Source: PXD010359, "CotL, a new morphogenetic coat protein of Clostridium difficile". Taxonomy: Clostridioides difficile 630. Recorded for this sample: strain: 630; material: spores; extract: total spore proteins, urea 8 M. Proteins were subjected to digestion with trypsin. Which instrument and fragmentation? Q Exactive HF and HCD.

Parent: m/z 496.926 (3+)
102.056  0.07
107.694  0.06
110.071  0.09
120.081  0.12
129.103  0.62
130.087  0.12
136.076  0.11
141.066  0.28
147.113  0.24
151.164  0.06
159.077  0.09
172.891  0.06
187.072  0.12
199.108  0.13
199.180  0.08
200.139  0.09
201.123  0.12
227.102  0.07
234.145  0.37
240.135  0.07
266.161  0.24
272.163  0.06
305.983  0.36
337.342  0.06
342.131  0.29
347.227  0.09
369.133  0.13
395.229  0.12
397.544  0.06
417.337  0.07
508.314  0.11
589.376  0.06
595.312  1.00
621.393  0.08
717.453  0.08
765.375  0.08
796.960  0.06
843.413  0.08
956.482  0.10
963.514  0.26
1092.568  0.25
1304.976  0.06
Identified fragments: 102.06 = Imm-E, 129.10 = y1-H2O, 130.09 = y1-NH3, 147.11 = y1, 159.08 = a2, 187.07 = b2, 199.11 = internal PE-CO, 201.12 = internal IS, 227.10 = internal PE, 234.15 = y2, 272.16 = a3, 342.13 = internal PED, 347.23 = y3, 595.31 = y10++, 717.45 = y6, 963.51 = y8, 1092.57 = y9
Interpretation: ADIPEDMKELISK
Confidence: 0.99
Close rivals: nothing close
Modified residues: none
Share of listed intensity explained: 60%
Bond coverage: 8 of 12
Source protein: Pseudouridine synthase (CD630_10600, Q18AQ9)
Neutral mass: 1487.756 Da
Order not fixed by the main ion series: A1-D2, D6-M7, K8-L10